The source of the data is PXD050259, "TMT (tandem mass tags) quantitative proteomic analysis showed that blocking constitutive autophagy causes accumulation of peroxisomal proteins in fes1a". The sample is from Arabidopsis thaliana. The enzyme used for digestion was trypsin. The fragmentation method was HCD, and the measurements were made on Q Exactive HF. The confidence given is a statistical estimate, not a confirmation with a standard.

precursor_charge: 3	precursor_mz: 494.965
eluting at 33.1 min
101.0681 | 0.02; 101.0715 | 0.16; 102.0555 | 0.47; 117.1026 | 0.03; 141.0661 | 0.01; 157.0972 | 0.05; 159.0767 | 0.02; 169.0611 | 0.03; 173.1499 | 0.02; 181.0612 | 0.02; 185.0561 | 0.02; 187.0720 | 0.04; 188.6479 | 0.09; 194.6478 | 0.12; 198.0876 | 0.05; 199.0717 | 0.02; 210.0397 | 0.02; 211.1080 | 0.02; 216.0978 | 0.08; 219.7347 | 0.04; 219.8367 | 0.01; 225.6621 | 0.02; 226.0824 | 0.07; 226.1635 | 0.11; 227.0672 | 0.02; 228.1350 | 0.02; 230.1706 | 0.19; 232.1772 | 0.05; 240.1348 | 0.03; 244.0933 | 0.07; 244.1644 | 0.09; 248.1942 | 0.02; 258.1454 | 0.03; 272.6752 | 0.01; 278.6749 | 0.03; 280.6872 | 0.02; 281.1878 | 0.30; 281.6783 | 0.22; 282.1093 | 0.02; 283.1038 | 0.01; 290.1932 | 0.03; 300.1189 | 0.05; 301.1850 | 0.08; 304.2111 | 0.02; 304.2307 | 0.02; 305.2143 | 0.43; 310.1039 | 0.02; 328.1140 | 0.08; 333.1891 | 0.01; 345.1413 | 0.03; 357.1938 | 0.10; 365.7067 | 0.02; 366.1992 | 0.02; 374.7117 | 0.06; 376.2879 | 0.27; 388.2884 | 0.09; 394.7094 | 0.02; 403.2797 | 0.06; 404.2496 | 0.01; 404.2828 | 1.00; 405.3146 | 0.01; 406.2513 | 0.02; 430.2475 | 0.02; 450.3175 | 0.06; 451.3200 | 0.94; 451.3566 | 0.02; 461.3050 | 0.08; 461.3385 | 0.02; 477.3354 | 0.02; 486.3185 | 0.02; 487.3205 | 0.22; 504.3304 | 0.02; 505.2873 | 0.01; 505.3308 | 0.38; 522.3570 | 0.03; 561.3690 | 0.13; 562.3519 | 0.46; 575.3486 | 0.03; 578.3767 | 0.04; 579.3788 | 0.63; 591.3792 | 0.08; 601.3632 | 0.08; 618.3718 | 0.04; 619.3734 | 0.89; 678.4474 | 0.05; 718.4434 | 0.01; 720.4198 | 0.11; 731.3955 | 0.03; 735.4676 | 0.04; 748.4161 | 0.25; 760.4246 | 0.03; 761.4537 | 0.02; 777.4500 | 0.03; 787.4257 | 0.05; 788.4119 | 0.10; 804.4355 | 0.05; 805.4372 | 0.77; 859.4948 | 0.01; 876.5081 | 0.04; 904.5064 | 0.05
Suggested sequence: [+304.2071]-VTNEGVQK[+304.2071]
Probability: 99%
PTMs: a TMTpro tag on the N-terminus and a TMTpro tag on K8
Intensity explained: 77%
Order not fixed by the main ion series: none
Assignments:
- 101.0715: imm Q
- 102.0555: imm E
- 157.0972: GV internal
- 159.0767: EG-CO internal
- 169.0611: EG-H2O internal
- 187.0720: EG internal
- 198.0876: TN-H2O internal
- 216.0978: TN internal
- 226.0824: NE-H2O internal
- 226.1635: y1++
- 228.1350: VQ internal
- 244.0933: NE internal
- 281.6783: y2-NH3++
- 290.1932: y2++
- 305.2143: whole tag
- 345.1413: TNE internal
- 376.2879: a1
- 404.2828: b1
- 451.3200: y1
- 477.3354: a2
- 487.3205: b2-H2O
- 505.3308: b2
- 561.3690: y2-H2O
- 562.3519: y2-NH3
- 579.3788: y2
- 591.3792: a3
- 601.3632: b3-H2O
- 619.3734: b3
- 678.4474: y3
- 718.4434: y4-NH3
- 720.4198: a4
- 731.3955: b4-NH3
- 735.4676: y4
- 748.4161: b4
- 787.4257: b5-H2O
- 788.4119: b5-NH3
- 805.4372: b5
- 876.5081: a6
- 904.5064: b6